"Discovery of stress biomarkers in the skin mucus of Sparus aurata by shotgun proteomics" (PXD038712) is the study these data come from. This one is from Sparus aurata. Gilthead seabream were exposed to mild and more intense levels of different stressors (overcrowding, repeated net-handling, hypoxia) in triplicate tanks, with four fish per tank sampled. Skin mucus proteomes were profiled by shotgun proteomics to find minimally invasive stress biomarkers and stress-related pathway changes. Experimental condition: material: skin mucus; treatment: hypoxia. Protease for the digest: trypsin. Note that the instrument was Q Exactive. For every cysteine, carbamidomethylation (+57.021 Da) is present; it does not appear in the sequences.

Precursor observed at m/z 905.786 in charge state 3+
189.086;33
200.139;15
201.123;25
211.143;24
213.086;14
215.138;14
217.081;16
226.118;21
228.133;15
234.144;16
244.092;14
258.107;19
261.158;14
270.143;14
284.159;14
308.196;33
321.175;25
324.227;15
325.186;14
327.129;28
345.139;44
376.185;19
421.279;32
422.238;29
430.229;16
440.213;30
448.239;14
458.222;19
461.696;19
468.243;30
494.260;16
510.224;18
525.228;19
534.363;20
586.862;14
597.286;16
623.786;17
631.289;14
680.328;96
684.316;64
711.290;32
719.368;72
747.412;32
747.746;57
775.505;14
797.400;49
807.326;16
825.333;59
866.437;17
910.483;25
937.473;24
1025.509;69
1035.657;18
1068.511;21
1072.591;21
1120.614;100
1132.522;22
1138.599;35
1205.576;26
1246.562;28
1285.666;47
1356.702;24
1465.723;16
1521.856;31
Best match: DPSPQGEGGPPLNLAFLDILSEFSSK (confidence 98%)
Modified residues: none
Bond coverage: 17 of 25
From protein: Cohesin subunit SA (STAG2, A0A671YXC6)
Location: 978-1003
Species: Sparus aurata
Stretches of unproven order: D1-P2, S3-Q5, G6-E7, P10-L12, S25-K26
Fragment assignments: 213.086 b2 | 234.144 y2 | 244.092 internal-GEG | 308.196 internal-PPL | 321.175 y3 | 325.186 internal-PLN | 376.185 internal-FLD | 422.238 internal-PPLN | 468.243 y4 | 525.228 b5 | 597.286 y5 | 684.316 y6 | 711.290 b7 | 797.400 y7 | 807.326 b9-18 | 825.333 b9 | 910.483 y8 | 1025.509 y9 | 1132.522 b12 | 1138.599 y10 | 1246.562 b13 | 1285.666 y11 | 1356.702 y12
Likely co-fragmented peptide: TSSSLPPIILLQFLHMAFPQFAEK/3 at m/z 905.83, with 189.086 b2 | 494.260 y4 | 719.368 y6 | 866.437 y7 | 937.473 y8 | 1068.511 y9 | 1205.576 y10 | 1465.723 y12